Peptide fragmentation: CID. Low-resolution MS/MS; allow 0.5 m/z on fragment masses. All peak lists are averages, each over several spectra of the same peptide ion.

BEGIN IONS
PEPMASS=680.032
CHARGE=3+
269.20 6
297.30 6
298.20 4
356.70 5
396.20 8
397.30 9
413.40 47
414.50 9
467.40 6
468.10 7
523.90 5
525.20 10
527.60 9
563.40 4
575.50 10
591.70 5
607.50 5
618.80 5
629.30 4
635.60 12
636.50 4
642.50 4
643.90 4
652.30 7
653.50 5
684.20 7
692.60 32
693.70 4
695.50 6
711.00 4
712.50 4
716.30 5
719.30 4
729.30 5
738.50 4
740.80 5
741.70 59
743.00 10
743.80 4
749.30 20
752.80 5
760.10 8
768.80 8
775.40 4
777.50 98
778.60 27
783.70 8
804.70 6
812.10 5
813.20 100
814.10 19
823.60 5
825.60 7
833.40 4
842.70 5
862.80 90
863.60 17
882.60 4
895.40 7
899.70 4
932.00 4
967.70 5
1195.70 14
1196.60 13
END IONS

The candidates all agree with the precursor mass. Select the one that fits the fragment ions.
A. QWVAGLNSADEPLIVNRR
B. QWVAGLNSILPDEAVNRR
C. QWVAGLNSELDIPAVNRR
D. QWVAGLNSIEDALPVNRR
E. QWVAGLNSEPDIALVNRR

C, that is, QWVAGLNSELDIPAVNRR. Number of matched b and y ions: 9 for A, 9 for B, 14 for C, 11 for D and 10 for E.

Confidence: 0.99
Ion assignments:
  813.20 y15++
  777.50 y14++
  862.80 y16++
  413.40 y7++
  692.60 y12++
  749.30 y13++
  1195.70 b11-H2O
  1196.60 b11-H2O M+1
  635.60 y11++
  575.50 y16+++
  525.20 b5-NH3
  397.30 b3-NH3
  527.60 y9++
  396.20 b3-H2O
  825.60 y7
  607.50 b11++